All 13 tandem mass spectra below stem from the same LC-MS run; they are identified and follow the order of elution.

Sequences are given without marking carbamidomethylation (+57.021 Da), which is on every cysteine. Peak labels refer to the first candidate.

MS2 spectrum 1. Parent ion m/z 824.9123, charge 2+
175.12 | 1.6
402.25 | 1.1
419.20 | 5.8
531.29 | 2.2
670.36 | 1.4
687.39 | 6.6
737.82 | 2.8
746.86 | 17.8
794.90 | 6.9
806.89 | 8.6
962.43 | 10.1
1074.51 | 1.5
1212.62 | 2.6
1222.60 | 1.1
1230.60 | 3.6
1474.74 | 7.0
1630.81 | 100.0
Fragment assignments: 746.86 = y13++ | 962.43 = b9 | 687.39 = y5 | 419.20 = b3 | 1212.62 = y11-H2O | 531.29 = y4 | 175.12 = y1 | 670.36 = y5-NH3 | 402.25 = y3
Call: RFDAQTGADREVQR
Est. probability: 90%

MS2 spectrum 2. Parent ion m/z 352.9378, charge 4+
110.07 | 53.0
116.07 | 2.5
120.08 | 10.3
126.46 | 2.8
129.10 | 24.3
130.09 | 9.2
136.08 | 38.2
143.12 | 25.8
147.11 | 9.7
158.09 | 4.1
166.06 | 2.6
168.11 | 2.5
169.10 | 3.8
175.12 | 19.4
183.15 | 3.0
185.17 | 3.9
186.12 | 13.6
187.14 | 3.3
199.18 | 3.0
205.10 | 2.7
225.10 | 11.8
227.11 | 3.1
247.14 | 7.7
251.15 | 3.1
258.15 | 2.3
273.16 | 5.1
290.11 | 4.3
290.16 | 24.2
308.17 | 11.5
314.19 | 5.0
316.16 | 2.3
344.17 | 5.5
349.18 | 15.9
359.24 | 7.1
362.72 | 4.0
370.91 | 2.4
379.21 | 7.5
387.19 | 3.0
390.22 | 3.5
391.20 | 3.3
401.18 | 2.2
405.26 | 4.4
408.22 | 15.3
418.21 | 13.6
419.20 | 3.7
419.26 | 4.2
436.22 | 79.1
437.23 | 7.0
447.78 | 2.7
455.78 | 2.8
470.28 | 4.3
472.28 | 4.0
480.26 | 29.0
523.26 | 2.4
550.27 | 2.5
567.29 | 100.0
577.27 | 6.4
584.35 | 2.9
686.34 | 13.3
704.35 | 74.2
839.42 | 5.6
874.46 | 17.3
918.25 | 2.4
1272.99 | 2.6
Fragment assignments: 567.29 = y5 | 436.22 = b4 | 704.35 = y6 | 136.08 = Y immonium | 480.26 = y4 | 175.12 = y1 | 874.46 = y8 | 408.22 = a4 | 186.12 = b2 | 418.21 = b4-H2O | 686.34 = y6-H2O | 225.10 = int. HS | 308.17 = int. GIH | 120.08 = F immonium | 379.21 = y3 | 273.16 = b3 | 158.09 = y1-NH3 | 169.10 = b2-NH3 | 251.15 = int. IH | 205.10 = int. GF | 168.11 = b2-H2O
Call: KGSYVGIHSTGFR
Est. probability: 99%

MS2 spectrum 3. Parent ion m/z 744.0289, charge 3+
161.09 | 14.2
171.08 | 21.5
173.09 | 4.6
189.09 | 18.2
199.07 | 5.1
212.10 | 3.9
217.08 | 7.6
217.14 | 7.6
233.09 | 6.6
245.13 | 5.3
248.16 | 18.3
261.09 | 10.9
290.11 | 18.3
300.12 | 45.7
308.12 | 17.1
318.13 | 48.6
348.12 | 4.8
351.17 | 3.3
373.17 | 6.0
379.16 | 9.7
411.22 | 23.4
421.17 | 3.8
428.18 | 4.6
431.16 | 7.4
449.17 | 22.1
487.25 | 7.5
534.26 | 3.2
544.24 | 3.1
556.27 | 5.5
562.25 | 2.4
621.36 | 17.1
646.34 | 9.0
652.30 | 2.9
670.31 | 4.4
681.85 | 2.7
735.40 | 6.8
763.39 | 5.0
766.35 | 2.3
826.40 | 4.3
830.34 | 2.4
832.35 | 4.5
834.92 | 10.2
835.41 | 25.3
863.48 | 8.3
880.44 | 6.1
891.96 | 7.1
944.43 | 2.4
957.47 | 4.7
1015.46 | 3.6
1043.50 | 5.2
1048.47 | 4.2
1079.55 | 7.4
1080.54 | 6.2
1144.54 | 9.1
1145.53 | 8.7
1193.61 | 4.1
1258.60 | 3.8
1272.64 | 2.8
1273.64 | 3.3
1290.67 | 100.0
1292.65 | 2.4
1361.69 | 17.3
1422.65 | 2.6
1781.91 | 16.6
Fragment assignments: 1290.67 = y11 | 318.13 = b3 | 300.12 = b3-H2O | 411.22 = y3 | 449.17 = b4 | 171.08 = b2-H2O | 290.11 = int. GSY-H2O | 248.16 = y2 | 189.09 = b2 | 1361.69 = y12 | 308.12 = int. GSY | 621.36 = y5 | 1781.91 = y16 | 161.09 = a2 | 261.09 = int. EM | 834.92 = y15++ | 379.16 = int. GSYA | 863.48 = y7 | 217.08 = int. SE | 217.14 = int. MI-CO | 431.16 = b4-H2O | 1079.55 = y9 | 735.40 = y6 | 233.09 = int. EM-CO | 556.27 = int. PNTDK | 245.13 = int. MI | 199.07 = int. SE-H2O | 348.12 = int. SEM | 428.18 = int. PNTD | 670.31 = int. PNTDKN | 826.40 = y15-NH3++ | 1193.61 = y10 | 212.10 = int. PN | 421.17 = a4 | 1273.64 = y11-NH3 | 534.26 = a5 | 544.24 = b5-H2O | 1272.64 = y11-H2O | 562.25 = b5
Call: TSEMIGSYAPNTDKNPIYTK
Est. probability: 99%

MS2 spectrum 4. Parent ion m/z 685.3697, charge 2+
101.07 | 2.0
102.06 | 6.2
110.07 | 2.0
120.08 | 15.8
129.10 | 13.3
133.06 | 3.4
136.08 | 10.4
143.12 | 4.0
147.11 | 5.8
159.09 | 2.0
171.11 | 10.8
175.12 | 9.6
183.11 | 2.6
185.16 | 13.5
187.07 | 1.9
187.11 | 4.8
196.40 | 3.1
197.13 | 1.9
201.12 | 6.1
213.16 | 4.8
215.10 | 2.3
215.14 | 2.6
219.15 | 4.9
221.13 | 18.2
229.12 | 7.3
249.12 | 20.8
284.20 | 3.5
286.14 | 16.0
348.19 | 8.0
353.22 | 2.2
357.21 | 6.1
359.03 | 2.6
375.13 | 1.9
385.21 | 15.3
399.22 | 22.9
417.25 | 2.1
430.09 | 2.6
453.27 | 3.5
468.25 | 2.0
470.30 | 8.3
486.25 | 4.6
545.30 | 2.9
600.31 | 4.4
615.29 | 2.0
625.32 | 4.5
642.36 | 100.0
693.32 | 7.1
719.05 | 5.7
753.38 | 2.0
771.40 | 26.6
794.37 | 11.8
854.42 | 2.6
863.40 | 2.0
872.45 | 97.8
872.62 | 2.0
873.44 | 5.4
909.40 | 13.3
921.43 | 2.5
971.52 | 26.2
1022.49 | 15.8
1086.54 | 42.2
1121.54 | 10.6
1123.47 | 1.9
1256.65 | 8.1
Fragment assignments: 642.36 = y6 | 872.45 = y8 | 1086.54 = y10 | 771.40 = y7 | 971.52 = y9 | 399.22 = b4 | 286.14 = int. GID | 385.21 = int. GIDV | 171.11 = b2 | 175.12 = y1 | 1256.65 = y12 | 229.12 = int. ID | 102.06 = E immonium | 201.12 = int. VT | 187.11 = int. DV-CO | 486.25 = y9++ | 625.32 = y6-NH3 | 600.31 = y11++ | 143.12 = a2 | 284.20 = b3 | 545.30 = y5 | 183.11 = int. VT-H2O | 215.10 = int. DV | 417.25 = y3 | 468.25 = int. PGALE
Call: LGIDVTEPGALER
Est. probability: 99%

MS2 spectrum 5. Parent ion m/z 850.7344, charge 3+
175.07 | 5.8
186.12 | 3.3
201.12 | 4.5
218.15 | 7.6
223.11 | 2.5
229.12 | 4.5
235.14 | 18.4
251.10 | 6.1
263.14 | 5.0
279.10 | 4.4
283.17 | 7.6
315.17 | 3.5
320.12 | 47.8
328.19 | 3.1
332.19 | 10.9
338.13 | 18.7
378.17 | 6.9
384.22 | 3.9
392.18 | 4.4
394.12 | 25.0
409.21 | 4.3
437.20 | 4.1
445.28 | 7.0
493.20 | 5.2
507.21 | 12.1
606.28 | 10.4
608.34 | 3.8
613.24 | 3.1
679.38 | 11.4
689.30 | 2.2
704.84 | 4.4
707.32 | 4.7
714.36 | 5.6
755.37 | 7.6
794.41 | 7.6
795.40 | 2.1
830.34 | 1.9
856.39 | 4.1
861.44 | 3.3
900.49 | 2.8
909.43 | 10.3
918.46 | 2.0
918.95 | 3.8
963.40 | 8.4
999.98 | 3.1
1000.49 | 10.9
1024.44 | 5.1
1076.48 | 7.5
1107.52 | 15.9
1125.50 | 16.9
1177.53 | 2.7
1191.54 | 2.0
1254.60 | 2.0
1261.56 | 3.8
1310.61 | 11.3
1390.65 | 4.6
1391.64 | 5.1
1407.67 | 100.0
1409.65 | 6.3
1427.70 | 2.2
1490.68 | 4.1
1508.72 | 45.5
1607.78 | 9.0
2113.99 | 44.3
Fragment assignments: 1407.67 = y13 | 320.12 = b3-H2O | 1508.72 = y14 | 2113.99 = y19 | 394.12 = int. DYD | 338.13 = b3 | 235.14 = int. YV-CO | 1125.50 = y10 | 507.21 = int. DYDL | 679.38 = y6 | 1310.61 = y12 | 332.19 = y3 | 909.43 = y8 | 1607.78 = y15 | 963.40 = b18-NH3++ | 218.15 = y2 | 755.37 = b14-NH3++ | 794.41 = y7 | 283.17 = int. PGK | 445.28 = y4 | 378.17 = int. YVD | 251.10 = int. SY | 175.07 = b2 | 1024.44 = y9 | 263.14 = int. YV | 1390.65 = y13-NH3 | 229.12 = int. DL | 201.12 = y2-NH3 | 279.10 = int. DY | 392.18 = int. YDL | 704.84 = b13-NH3++ | 409.21 = a4 | 437.20 = b4 | 1490.68 = y14-H2O | 384.22 = int. TPGK | 608.34 = y5 | 315.17 = y3-NH3 | 186.12 = int. GK | 328.19 = int. DLV | 999.98 = y18++ | 223.11 = int. SY-CO | 795.40 = y15-H2O++ | 918.46 = y17++ | 830.34 = b7
Call: SSYVDYDLVTPGKTDDDAYLNAK
Est. probability: 99%

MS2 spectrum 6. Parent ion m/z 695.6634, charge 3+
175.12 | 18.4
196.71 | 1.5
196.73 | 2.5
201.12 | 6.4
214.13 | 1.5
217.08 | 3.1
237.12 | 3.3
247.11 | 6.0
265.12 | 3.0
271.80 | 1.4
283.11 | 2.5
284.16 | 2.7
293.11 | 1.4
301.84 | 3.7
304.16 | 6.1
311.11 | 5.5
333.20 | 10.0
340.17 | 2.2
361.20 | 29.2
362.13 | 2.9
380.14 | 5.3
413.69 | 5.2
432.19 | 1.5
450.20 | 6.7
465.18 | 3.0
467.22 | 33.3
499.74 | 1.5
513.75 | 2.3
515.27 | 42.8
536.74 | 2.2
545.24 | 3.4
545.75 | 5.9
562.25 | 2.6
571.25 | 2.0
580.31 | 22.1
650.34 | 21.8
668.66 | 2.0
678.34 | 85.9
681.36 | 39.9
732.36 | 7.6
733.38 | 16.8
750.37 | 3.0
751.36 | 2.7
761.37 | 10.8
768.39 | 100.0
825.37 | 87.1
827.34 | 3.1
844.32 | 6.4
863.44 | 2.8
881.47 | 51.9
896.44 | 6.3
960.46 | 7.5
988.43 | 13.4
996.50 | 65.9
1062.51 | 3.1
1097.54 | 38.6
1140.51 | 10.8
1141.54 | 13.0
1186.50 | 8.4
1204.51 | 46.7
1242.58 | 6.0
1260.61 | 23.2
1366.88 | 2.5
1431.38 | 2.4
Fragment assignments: 768.39 = y6 | 825.37 = b7 | 678.34 = b6 | 996.50 = y8 | 881.47 = y7 | 1204.51 = b10 | 515.27 = b5 | 681.36 = y5 | 1097.54 = y9 | 467.22 = y3 | 361.20 = b3 | 1260.61 = y10 | 580.31 = y4 | 650.34 = a6 | 175.12 = y1 | 988.43 = b8 | 761.37 = b7-CH4SO | 1140.51 = b10-CH4SO | 333.20 = a3 | 1186.50 = b10-H2O | 450.20 = y3-NH3 | 201.12 = int. LS | 304.16 = y2 | 247.11 = int. YT-H2O | 311.11 = int. YM[+15.9949] | 380.14 = int. YTD | 545.24 = b9++ | 237.12 = int. YT-CO | 217.08 = int. TD | 750.37 = y6-H2O | 465.18 = int. PGYM[+15.9949] | 265.12 = int. YT | 362.13 = int. YTD-H2O | 751.36 = y6-NH3 | 283.11 = int. YM[+15.9949]-CO | 214.13 = b2 | 293.11 = int. YE
Call: RGFPGYM[+15.9949]YTDLSTIYER
Est. probability: 99%

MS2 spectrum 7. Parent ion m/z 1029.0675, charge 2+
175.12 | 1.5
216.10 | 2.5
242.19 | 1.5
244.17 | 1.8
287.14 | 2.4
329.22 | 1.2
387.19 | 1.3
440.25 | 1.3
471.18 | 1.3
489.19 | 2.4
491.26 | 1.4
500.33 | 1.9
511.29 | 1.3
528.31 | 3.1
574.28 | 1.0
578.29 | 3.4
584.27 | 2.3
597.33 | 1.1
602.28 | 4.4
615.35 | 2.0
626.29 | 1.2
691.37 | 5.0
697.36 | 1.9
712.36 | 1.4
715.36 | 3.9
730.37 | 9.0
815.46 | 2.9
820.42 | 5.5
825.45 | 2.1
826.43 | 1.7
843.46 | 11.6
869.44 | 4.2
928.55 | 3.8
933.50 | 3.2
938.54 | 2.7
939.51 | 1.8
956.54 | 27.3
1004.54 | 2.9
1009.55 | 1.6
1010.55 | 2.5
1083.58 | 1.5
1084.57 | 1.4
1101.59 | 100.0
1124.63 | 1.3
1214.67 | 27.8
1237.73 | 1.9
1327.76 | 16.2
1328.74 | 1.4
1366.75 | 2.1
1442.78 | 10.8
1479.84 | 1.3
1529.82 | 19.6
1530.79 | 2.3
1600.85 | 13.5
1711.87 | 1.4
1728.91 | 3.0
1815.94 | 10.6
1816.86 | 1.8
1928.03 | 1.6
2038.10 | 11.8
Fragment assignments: 1101.59 = y10 | 1214.67 = y11 | 956.54 = b9 | 1529.82 = y14 | 1327.76 = y12 | 1600.85 = y15 | 843.46 = b8 | 1442.78 = y13 | 1815.94 = y17 | 730.37 = b7 | 820.42 = y7 | 691.37 = y6 | 928.55 = a9 | 578.29 = y5 | 933.50 = y8 | 528.31 = b5 | 1728.91 = y16 | 815.46 = a8 | 1004.54 = y9 | 938.54 = b9-H2O | 216.10 = int. SQ | 287.14 = int. SQA | 825.45 = b8-H2O | 1366.75 = b13 | 615.35 = b6 | 1237.73 = b12 | 939.51 = b9-NH3 | 826.43 = b8-NH3 | 1083.58 = y10-H2O | 242.19 = b2 | 175.12 = y1 | 491.26 = y4 | 1084.57 = y10-NH3 | 712.36 = b7-H2O | 1711.87 = y16-NH3 | 440.25 = b4-NH3 | 387.19 = int. ASDI | 511.29 = b5-NH3 | 1479.84 = b14 | 1124.63 = b11 | 329.22 = b3 | 597.33 = b6-H2O
Call: KISQASDIIPALEISSQTR
Est. probability: 99%

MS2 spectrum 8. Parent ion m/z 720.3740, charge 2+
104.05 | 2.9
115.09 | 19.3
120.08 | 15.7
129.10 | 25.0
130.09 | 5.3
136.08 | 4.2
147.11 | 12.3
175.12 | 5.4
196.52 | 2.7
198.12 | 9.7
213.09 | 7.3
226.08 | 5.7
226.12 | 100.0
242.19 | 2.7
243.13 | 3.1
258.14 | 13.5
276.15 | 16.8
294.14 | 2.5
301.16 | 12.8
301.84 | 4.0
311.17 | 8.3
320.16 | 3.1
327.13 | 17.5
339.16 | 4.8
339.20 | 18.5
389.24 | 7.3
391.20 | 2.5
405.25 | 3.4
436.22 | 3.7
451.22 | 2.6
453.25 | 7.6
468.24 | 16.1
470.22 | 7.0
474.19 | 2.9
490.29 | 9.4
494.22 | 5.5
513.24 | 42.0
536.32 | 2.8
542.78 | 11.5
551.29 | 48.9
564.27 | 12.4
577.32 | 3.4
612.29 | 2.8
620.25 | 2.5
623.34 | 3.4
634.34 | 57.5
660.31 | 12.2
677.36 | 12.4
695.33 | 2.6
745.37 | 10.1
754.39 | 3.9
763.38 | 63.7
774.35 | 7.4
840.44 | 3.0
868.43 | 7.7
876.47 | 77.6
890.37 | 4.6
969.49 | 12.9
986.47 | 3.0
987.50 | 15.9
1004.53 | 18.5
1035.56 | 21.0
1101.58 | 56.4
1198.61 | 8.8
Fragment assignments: 226.12 = int. PQ | 876.47 = y8 | 763.38 = y7 | 634.34 = y6 | 1101.58 = y10 | 551.29 = y10++ | 129.10 = y1-H2O | 339.20 = int. LPQ | 1004.53 = y9 | 276.15 = y2 | 468.24 = int. PQLE | 987.50 = y9-NH3 | 258.14 = y2-H2O | 677.36 = b6 | 564.27 = b5 | 147.11 = y1 | 542.78 = y10-NH3++ | 745.37 = y7-H2O | 198.12 = int. PQ-CO | 490.29 = y4 | 311.17 = a3 | 453.25 = int. NLPQ | 389.24 = y3 | 226.08 = b2 | 130.09 = y1-NH3 | 339.16 = b3 | 436.22 = b4 | 577.32 = y5 | 243.13 = int. LE
Call: [-17.0265]-QNLPQLEGSTIEK
Est. probability: 99%

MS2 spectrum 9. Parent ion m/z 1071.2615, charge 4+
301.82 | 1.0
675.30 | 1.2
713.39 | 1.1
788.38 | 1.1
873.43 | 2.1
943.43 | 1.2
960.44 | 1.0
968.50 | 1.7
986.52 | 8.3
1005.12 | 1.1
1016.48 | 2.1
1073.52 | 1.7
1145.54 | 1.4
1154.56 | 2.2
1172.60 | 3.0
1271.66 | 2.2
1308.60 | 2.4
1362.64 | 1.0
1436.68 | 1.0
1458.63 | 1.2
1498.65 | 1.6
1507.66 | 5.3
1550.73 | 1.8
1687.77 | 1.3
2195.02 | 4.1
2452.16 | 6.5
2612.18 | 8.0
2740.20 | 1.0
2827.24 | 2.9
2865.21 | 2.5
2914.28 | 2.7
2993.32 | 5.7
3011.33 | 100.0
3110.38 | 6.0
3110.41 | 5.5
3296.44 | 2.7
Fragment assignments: 3011.33 = y26 | 986.52 = b10 | 2612.18 = y22 | 2452.16 = y21 | 2993.32 = y26-H2O | 3110.41 = y27 | 2195.02 = y18 | 1172.60 = b11 | 2827.24 = y24 | 2914.28 = y25 | 3296.44 = y28 | 1308.60 = y11 | 1154.56 = y19++ | 1271.66 = b12 | 873.43 = b9 | 1016.48 = y9 | 1550.73 = y13 | 968.50 = b10-H2O | 1145.54 = y10 | 1687.77 = y14 | 713.39 = y6 | 1436.68 = y12 | 2740.20 = y23
Call: VVLDTGSSNLWVPSSQCGSIACYLHNKYESSESSTYKK
Est. probability: 90%

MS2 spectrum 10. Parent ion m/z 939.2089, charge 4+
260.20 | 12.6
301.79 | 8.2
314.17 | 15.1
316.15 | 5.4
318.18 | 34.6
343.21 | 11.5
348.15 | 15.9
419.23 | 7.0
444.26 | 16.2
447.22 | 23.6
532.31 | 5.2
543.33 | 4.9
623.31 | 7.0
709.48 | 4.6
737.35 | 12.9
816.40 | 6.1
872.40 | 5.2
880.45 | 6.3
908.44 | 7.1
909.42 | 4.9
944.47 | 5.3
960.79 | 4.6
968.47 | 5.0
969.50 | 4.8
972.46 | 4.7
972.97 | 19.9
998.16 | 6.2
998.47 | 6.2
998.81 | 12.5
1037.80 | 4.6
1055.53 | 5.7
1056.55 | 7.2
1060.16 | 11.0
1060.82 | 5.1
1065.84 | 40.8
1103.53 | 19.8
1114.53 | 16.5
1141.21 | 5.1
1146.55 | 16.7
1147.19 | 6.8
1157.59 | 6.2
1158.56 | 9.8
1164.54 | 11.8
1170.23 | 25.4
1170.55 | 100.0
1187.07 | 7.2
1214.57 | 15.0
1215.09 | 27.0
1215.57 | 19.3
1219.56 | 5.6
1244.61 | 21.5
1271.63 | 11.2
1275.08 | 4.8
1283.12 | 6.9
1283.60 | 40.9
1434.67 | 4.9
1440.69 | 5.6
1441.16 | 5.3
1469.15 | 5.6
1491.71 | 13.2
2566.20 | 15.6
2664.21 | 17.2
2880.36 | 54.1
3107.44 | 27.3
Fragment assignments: 1170.55 = y10-NH3 | 318.18 = b3 | 3107.44 = y31 | 447.22 = b4 | 1244.61 = y11 | 348.15 = int. FAE | 314.17 = int. AEL | 1214.57 = y25++ | 737.35 = y14++ | 260.20 = y2 | 908.44 = y18++ | 419.23 = a4 | 1283.12 = y26++ | 998.47 = b20++ | 998.16 = y30+++ | 816.40 = y7 | 1440.69 = b14 | 944.47 = y8 | 1275.08 = b27-H2O++ | 972.46 = y20++
Call: VFAELSDLSQVHGGSPWGAGTLAGGDGSRQPSENELK
Est. probability: 90%

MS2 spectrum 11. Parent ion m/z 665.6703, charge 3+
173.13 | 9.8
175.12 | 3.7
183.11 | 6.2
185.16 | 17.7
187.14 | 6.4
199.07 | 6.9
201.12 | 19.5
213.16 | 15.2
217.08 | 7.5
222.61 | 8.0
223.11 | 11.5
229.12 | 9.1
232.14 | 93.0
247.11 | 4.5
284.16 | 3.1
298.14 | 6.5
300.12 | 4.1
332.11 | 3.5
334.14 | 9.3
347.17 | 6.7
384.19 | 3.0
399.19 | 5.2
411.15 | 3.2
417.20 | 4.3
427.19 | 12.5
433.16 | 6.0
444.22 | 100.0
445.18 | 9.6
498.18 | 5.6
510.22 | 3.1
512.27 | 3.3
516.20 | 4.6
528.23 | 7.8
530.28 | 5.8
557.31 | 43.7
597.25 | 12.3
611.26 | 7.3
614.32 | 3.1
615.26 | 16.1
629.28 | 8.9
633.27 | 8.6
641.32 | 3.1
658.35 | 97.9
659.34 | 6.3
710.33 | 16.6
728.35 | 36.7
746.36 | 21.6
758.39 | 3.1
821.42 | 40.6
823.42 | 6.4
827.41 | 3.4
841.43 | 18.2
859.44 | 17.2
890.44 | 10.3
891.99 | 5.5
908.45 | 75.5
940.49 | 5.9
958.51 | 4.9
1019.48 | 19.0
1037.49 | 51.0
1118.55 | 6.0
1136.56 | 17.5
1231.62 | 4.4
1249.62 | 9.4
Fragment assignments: 444.22 = y4 | 658.35 = y6 | 232.14 = y2 | 908.45 = y8 | 1037.49 = y9 | 557.31 = y5 | 821.42 = y7 | 728.35 = b7-H2O | 746.36 = b7 | 201.12 = b2 | 1019.48 = y9-H2O | 841.43 = b8-H2O | 185.16 = int. VL-CO | 1136.56 = y10 | 859.44 = b8 | 213.16 = int. VL | 427.19 = y4-NH3 | 890.44 = y8-H2O | 173.13 = a2 | 229.12 = int. VE | 629.28 = b6-H2O | 222.61 = y4++ | 528.23 = b5-H2O | 217.08 = int. SE | 199.07 = int. SE-H2O | 347.17 = y3 | 183.11 = b2-H2O | 433.16 = int. SEDT | 1118.55 = y10-H2O | 940.49 = b9-H2O | 958.51 = b9 | 417.20 = int. DTTV | 175.12 = y1 | 332.11 = int. SED | 641.32 = y6-NH3
Call: LSEDTTVLVESYTLPDGR
Est. probability: 99%

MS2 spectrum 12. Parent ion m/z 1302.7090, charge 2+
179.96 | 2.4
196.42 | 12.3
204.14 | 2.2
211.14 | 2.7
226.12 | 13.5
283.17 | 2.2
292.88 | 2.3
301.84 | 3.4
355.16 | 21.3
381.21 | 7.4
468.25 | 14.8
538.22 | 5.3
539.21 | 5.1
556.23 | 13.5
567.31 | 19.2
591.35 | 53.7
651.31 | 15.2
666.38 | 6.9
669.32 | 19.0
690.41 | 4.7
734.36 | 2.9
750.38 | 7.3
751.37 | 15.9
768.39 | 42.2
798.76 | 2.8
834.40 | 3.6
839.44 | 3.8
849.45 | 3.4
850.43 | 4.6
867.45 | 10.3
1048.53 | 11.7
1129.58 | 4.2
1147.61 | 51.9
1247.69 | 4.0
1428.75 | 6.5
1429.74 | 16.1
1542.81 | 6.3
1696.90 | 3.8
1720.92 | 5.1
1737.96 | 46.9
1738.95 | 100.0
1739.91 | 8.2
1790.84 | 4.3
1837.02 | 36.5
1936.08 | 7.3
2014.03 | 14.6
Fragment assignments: 591.35 = y5 | 1737.96 = y17 | 768.39 = b7 | 1837.02 = y18 | 355.16 = int. PQE | 567.31 = int. PQELV | 669.32 = b6 | 751.37 = b7-NH3 | 651.31 = b6-H2O | 468.25 = int. PQEL | 2014.03 = b20 | 556.23 = b5 | 226.12 = int. PQ | 867.45 = b8 | 381.21 = y3 | 750.38 = b7-H2O | 1936.08 = y19 | 666.38 = int. PQELVV | 1428.75 = y14 | 538.22 = b5-H2O | 1720.92 = y17-NH3 | 539.21 = b5-NH3 | 690.41 = y6 | 850.43 = b8-NH3 | 849.45 = b8-H2O | 211.14 = int. PL
Call: SNPQELVVPVIGGHSGETIVPLFSK
Est. probability: 90%

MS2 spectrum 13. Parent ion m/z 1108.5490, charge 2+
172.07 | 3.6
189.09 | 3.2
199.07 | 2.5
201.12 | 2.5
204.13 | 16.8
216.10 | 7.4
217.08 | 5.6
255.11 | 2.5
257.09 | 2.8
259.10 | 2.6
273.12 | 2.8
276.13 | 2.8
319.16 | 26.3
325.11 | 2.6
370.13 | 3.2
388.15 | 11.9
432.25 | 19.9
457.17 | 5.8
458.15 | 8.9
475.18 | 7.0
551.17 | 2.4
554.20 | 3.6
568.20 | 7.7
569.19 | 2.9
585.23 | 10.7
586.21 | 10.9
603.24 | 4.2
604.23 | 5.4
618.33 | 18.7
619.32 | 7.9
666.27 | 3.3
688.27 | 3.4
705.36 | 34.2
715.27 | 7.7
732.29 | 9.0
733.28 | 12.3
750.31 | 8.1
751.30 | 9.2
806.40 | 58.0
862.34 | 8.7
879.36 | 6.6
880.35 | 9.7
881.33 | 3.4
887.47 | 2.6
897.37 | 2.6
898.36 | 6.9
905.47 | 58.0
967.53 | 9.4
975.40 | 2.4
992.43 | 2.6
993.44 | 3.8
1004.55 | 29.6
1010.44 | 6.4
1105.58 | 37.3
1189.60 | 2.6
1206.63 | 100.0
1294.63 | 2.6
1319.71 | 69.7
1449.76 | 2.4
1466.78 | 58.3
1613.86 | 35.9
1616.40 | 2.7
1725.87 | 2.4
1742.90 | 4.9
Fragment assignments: 1206.63 = y11 | 1319.71 = y12 | 1466.78 = y13 | 806.40 = y7 | 905.47 = y8 | 1105.58 = y10 | 1613.86 = y14 | 705.36 = y6 | 1004.55 = y9 | 319.16 = y3 | 432.25 = y4 | 618.33 = y5 | 204.13 = y2 | 733.28 = b7-NH3 | 388.15 = b4 | 586.21 = b6-NH3 | 585.23 = b6-H2O | 880.35 = b8-NH3 | 732.29 = b7-H2O | 458.15 = b5-NH3 | 750.31 = b7 | 216.10 = int. TN | 475.18 = b5 | 879.36 = b8-H2O | 1010.44 = b9 | 457.17 = b5-H2O | 217.08 = b2 | 603.24 = b6 | 993.44 = b9-NH3 | 172.07 = int. NG | 370.13 = b4-H2O | 189.09 = a2 | 276.13 = int. QF | 273.12 = int. TNG | 259.10 = int. NGS | 887.47 = y8-H2O | 897.37 = b8 | 1189.60 = y11-NH3 | 255.11 = int. TNG-H2O | 201.12 = int. TV | 199.07 = b2-H2O | 1449.76 = y13-NH3
Call: DTNGSQFFITTVVTSWLDGK
Est. probability: 99%

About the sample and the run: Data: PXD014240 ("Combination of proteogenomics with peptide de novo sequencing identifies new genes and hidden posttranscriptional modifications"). The sample was prepared from Sordaria macrospora. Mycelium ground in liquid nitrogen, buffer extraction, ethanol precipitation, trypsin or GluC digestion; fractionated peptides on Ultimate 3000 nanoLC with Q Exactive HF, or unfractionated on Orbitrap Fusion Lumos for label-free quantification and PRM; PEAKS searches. Sample conditions: strain: R19027 (wild type); genotype: wild type; genome: PRJNA391581; material: mycelium; time: 7 days; medium: BMM liquid medium; method: trypsin digestion, pH 8. The enzyme used for digestion was trypsin.